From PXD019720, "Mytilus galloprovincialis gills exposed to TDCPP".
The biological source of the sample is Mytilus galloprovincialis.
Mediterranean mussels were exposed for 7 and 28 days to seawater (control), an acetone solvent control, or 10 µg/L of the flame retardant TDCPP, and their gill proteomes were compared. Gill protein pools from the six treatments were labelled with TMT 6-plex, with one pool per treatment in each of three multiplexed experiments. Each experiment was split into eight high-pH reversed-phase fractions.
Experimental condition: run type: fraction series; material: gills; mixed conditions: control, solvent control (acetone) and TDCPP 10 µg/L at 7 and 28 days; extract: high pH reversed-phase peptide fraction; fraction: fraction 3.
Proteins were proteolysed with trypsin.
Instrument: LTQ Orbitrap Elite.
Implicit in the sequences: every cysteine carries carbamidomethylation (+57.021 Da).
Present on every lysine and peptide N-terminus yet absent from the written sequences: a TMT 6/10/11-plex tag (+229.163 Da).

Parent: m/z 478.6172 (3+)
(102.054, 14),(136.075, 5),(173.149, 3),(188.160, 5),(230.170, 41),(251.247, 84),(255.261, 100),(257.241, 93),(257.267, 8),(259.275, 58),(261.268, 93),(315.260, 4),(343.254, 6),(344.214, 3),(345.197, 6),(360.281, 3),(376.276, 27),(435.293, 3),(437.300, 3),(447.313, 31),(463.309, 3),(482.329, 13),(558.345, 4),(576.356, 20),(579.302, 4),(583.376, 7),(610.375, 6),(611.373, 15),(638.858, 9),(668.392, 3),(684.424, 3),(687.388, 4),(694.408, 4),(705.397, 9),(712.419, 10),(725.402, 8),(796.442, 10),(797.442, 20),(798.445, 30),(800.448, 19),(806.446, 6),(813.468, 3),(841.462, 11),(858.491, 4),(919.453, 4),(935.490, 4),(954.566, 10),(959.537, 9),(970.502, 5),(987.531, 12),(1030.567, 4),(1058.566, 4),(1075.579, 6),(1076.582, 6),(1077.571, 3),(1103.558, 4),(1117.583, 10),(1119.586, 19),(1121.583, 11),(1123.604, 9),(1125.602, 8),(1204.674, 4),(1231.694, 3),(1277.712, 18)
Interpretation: LRETEEAK
Confidence in the match: firm
Chemical formula: C56[13C]8H110N14[15N]2O20 | Theoretical neutral mass: 1432.8291 Da | Mass error: +0.4 ppm | Intensity explained: 27% | Backbone bonds with an ion: 7 of 7 | Neutral mass: 1432.830 Da
Fragment ions:
immonium E	102.054
tag ion	230.170
a1	315.260
b1	343.254
y1	376.276
y2	447.313
b2-NH3	482.329
y3-H2O	558.345
y3	576.356
b3-NH3	611.373
y4-H2O	687.388
y4	705.397
b4-NH3	712.419
y5	806.446
b5-NH3	841.462
b5	858.491
y6	935.490
a6	959.537
b6-NH3	970.502
b6	987.531
a7	1030.567
b7	1058.566